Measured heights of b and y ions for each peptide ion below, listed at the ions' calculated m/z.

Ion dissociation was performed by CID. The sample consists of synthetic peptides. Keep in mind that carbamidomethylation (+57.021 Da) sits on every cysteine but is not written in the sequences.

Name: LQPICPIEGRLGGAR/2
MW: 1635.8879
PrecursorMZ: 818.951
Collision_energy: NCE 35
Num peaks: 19
242.150 2 b2
339.203 1 b3
343.706 2 y7²⁺
360.199 2 y4
473.283 5 y5
513.296 4 y10²⁺
593.311 7 y11²⁺
612.317 2 b5
686.406 24 y7
698.380 100 y13²⁺
762.409 2 y14²⁺
951.497 5 b8
1008.518 25 b9
1025.585 9 y10
1164.619 3 b10
1185.616 5 y11
1298.700 1 y12
1395.753 9 y13
1462.783 6 b14

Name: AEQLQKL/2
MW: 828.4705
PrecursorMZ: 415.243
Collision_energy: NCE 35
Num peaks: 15
132.102 18 y1
201.087 53 b2
251.173 2 y4²⁺
260.197 53 y2
315.203 29 y5²⁺
329.146 37 b3
349.695 70 b6²⁺
379.724 12 y6²⁺
388.255 39 y3
442.230 27 b4
501.340 43 y4
570.288 73 b5
629.398 100 y5
698.383 72 b6
758.441 2 y6

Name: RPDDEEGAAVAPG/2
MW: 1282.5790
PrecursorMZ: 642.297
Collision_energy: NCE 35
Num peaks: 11
244.129 11 y3
414.235 2 y5
471.202 6 b9²⁺
520.736 40 b10²⁺
542.293 2 y7
556.254 100 b11²⁺
604.781 7 b12²⁺
870.359 5 b8
941.396 7 b9
1040.464 39 b10
1111.501 88 b11

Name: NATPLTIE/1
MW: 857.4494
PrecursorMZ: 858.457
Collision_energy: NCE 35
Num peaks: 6
362.192 2 y3
497.272 4 b5
572.329 100 y5
598.320 12 b6
673.377 12 y6
711.404 38 b7

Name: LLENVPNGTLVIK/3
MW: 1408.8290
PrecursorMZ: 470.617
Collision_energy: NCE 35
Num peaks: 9
227.175 39 b2
356.218 9 b3
421.261 55 y8²⁺
470.261 12 b4
569.329 100 b5
573.397 3 y5
592.338 6 y11²⁺
630.419 6 y6
666.382 3 b6

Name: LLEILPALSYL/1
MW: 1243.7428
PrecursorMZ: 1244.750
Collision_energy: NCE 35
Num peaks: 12
469.302 4 b4
495.281 1 y4
582.386 7 b5
663.371 100 y6
679.439 2 b6
750.476 38 b7
776.455 25 y7
863.560 56 b8
889.539 5 y8
950.592 43 b9
1018.582 5 y9
1113.655 59 b10

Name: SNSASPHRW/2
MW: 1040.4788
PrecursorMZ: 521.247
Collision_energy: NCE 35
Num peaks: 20
202.082 16 b2
205.097 7 y1
289.114 7 b3
298.159 3 y4²⁺
341.675 24 y5²⁺
360.151 4 b4
361.198 26 y2
377.193 6 y6²⁺
419.202 47 b8²⁺
420.709 44 y7²⁺
447.183 16 b5
477.731 10 y8²⁺
498.257 34 y3
544.236 1 b6
595.310 100 y4
681.295 18 b7
682.342 60 y5
753.379 29 y6
837.396 13 b8
840.411 25 y7